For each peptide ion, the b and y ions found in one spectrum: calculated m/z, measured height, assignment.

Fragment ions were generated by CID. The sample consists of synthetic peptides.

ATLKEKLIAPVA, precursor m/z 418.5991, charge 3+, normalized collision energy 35
    m/z=582.87, y=999, assignment=b11++
    m/z=583.38, y=606, assignment=y6
    m/z=533.34, y=138, assignment=b10++
    m/z=356.24, y=80, assignment=y7++
    m/z=484.81, y=64, assignment=y9++
    m/z=449.29, y=18, assignment=b8++
    m/z=357.21, y=12, assignment=y4
    m/z=286.18, y=8, assignment=y3
    m/z=541.35, y=3, assignment=y10++
    m/z=189.12, y=2, assignment=y2
    m/z=173.09, y=2, assignment=b2
    m/z=392.75, y=2, assignment=b7++
    m/z=591.88, y=2, assignment=y11++
    m/z=470.30, y=1, assignment=y5
    m/z=272.16, y=1, assignment=b5++
    m/z=840.52, y=1, assignment=y8
    m/z=897.58, y=1, assignment=b8
    m/z=543.31, y=1, assignment=b5
    m/z=711.48, y=1, assignment=y7
    m/z=784.49, y=1, assignment=b7

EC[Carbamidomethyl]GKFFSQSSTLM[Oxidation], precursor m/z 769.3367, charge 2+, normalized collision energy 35
    m/z=554.25, y=999, assignment=y5
    m/z=984.42, y=724, assignment=b8
    m/z=1372.62, y=604, assignment=b12
    m/z=682.31, y=532, assignment=y6
    m/z=622.27, y=478, assignment=b5
    m/z=916.41, y=430, assignment=y8
    m/z=279.14, y=393, assignment=y2
    m/z=1071.46, y=381, assignment=b9
    m/z=1259.54, y=364, assignment=b11
    m/z=1063.48, y=344, assignment=y9
    m/z=467.22, y=338, assignment=y4
    m/z=686.81, y=313, assignment=b12++
    m/z=380.18, y=275, assignment=y3
    m/z=1248.59, y=251, assignment=y11
    m/z=536.23, y=245, assignment=b9++
    m/z=1158.49, y=243, assignment=b10
    m/z=856.37, y=172, assignment=b7
    m/z=704.82, y=153, assignment=y12++
    m/z=475.20, y=134, assignment=b4
    m/z=630.27, y=133, assignment=b11++
    m/z=624.80, y=114, assignment=y11++
    m/z=579.75, y=87, assignment=b10++
    m/z=1191.57, y=60, assignment=y10
    m/z=290.08, y=60, assignment=b2
    m/z=596.29, y=40, assignment=y10++
    m/z=385.17, y=20, assignment=b6++
    m/z=347.10, y=17, assignment=b3
    m/z=1408.62, y=1, assignment=y12

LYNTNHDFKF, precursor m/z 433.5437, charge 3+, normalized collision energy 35
    m/z=511.74, y=999, assignment=y8++
    m/z=593.27, y=694, assignment=y9++
    m/z=503.22, y=218, assignment=b8++
    m/z=277.15, y=173, assignment=b2
    m/z=166.09, y=131, assignment=y1
    m/z=567.27, y=85, assignment=b9++
    m/z=454.72, y=54, assignment=y7++
    m/z=441.25, y=51, assignment=y3
    m/z=372.18, y=28, assignment=b6++
    m/z=404.19, y=25, assignment=y6++
    m/z=347.17, y=24, assignment=y5++
    m/z=391.20, y=22, assignment=b3
    m/z=294.18, y=18, assignment=y2
    m/z=556.28, y=13, assignment=y4
    m/z=606.29, y=12, assignment=b5
    m/z=492.25, y=7, assignment=b4
    m/z=693.34, y=7, assignment=y5
    m/z=858.37, y=7, assignment=b7
    m/z=1005.44, y=7, assignment=b8
    m/z=807.38, y=5, assignment=y6
    m/z=743.35, y=2, assignment=b6
    m/z=221.13, y=2, assignment=y3++
    m/z=908.43, y=1, assignment=y7

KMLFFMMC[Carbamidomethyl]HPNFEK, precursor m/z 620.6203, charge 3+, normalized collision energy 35
    m/z=866.38, y=999, assignment=y13++
    m/z=800.86, y=651, assignment=y12++
    m/z=744.32, y=264, assignment=y11++
    m/z=634.32, y=235, assignment=y5
    m/z=857.37, y=213, assignment=b13++
    m/z=670.78, y=157, assignment=y10++
    m/z=597.25, y=75, assignment=y9++
    m/z=771.38, y=65, assignment=y6
    m/z=931.41, y=56, assignment=y7
    m/z=531.73, y=47, assignment=y8++
    m/z=520.30, y=41, assignment=b4
    m/z=798.40, y=41, assignment=b6
    m/z=1062.45, y=41, assignment=y8
    m/z=1089.48, y=40, assignment=b8
    m/z=276.16, y=36, assignment=y2
    m/z=792.85, y=35, assignment=b12++
    m/z=386.19, y=33, assignment=y6++
    m/z=466.21, y=32, assignment=y7++
    m/z=719.32, y=30, assignment=b11++
    m/z=929.44, y=27, assignment=b7
    m/z=667.36, y=26, assignment=b5
    m/z=537.27, y=24, assignment=y4
    m/z=423.22, y=22, assignment=y3
    m/z=260.14, y=16, assignment=b2
    m/z=1193.49, y=16, assignment=y9
    m/z=373.23, y=14, assignment=b3
    m/z=399.71, y=13, assignment=b6++
    m/z=317.66, y=12, assignment=y5++
    m/z=545.24, y=11, assignment=b8++
    m/z=465.23, y=10, assignment=b7++
    m/z=1340.56, y=9, assignment=y10
    m/z=662.30, y=8, assignment=b10++
    m/z=212.12, y=7, assignment=y3++
    m/z=1226.53, y=6, assignment=b9
    m/z=1323.59, y=4, assignment=b10
    m/z=1487.63, y=3, assignment=y11
    m/z=187.12, y=3, assignment=b3++
    m/z=334.19, y=2, assignment=b5++
    m/z=269.14, y=1, assignment=y4++

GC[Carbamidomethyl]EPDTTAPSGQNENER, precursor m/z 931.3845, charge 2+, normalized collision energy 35
    m/z=1030.45, y=999, assignment=y9
    m/z=758.34, y=414, assignment=y14++
    m/z=832.31, y=298, assignment=b8
    m/z=1101.49, y=264, assignment=y10
    m/z=1202.54, y=99, assignment=y11
    m/z=761.28, y=88, assignment=b7
    m/z=1303.59, y=72, assignment=y12
    m/z=1515.67, y=59, assignment=y14
    m/z=661.29, y=57, assignment=y5
    m/z=846.37, y=53, assignment=y7
    m/z=822.86, y=46, assignment=y15++
    m/z=660.23, y=27, assignment=b6
    m/z=1201.48, y=27, assignment=b12
    m/z=418.20, y=21, assignment=y3
    m/z=1016.40, y=18, assignment=b10
    m/z=347.10, y=16, assignment=b3
    m/z=547.25, y=15, assignment=y4
    m/z=789.35, y=15, assignment=y6
    m/z=559.18, y=15, assignment=b5
    m/z=1444.56, y=13, assignment=b14
    m/z=652.30, y=12, assignment=y12++
    m/z=1687.65, y=11, assignment=b16
    m/z=1315.52, y=10, assignment=b13
    m/z=1418.61, y=9, assignment=y13
    m/z=1073.42, y=8, assignment=b11
    m/z=551.25, y=7, assignment=y10++
    m/z=1558.61, y=6, assignment=b15
    m/z=1644.71, y=4, assignment=y15
    m/z=515.73, y=3, assignment=y9++
    m/z=444.15, y=3, assignment=b4
    m/z=304.16, y=3, assignment=y2
    m/z=709.81, y=2, assignment=y13++
    m/z=933.40, y=2, assignment=y8
    m/z=902.87, y=1, assignment=y16++
    m/z=601.77, y=1, assignment=y11++

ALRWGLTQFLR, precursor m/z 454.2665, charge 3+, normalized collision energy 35
    m/z=435.27, y=999, assignment=y3
    m/z=563.33, y=800, assignment=y4
    m/z=332.69, y=659, assignment=y5++
    m/z=697.41, y=502, assignment=b6
    m/z=399.73, y=475, assignment=b7++
    m/z=664.38, y=350, assignment=y5
    m/z=588.84, y=344, assignment=y9++
    m/z=349.21, y=335, assignment=b6++
    m/z=341.23, y=221, assignment=b3
    m/z=463.76, y=213, assignment=b8++
    m/z=288.20, y=203, assignment=y2
    m/z=537.30, y=170, assignment=b9++
    m/z=282.17, y=131, assignment=y4++
    m/z=584.33, y=110, assignment=b5
    m/z=798.46, y=98, assignment=b7
    m/z=593.84, y=97, assignment=b10++
    m/z=510.78, y=87, assignment=y8++
    m/z=175.12, y=71, assignment=y1
    m/z=389.23, y=53, assignment=y6++
    m/z=645.38, y=47, assignment=y10++
    m/z=185.13, y=41, assignment=b2
    m/z=527.31, y=39, assignment=b4
    m/z=218.14, y=31, assignment=y3++
    m/z=292.67, y=23, assignment=b5++
    m/z=926.52, y=18, assignment=b8
    m/z=777.46, y=17, assignment=y6
    m/z=264.16, y=11, assignment=b4++
    m/z=171.12, y=9, assignment=b3++
    m/z=834.48, y=5, assignment=y7
    m/z=1073.59, y=1, assignment=b9

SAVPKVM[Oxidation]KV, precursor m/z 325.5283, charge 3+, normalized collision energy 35
    m/z=408.75, y=999, assignment=y7++
    m/z=359.22, y=751, assignment=y6++
    m/z=159.08, y=183, assignment=b2
    m/z=444.27, y=130, assignment=y8++
    m/z=258.14, y=73, assignment=b3
    m/z=291.68, y=30, assignment=b6++
    m/z=310.69, y=28, assignment=y5++
    m/z=246.65, y=26, assignment=y4++
    m/z=429.25, y=24, assignment=b8++
    m/z=246.18, y=22, assignment=y2
    m/z=197.11, y=12, assignment=y3++
    m/z=492.29, y=7, assignment=y4
    m/z=620.38, y=3, assignment=y5
    m/z=717.43, y=3, assignment=y6
    m/z=118.09, y=2, assignment=y1
    m/z=242.15, y=2, assignment=b5++
    m/z=393.22, y=2, assignment=y3
    m/z=355.20, y=1, assignment=b4
    m/z=582.36, y=1, assignment=b6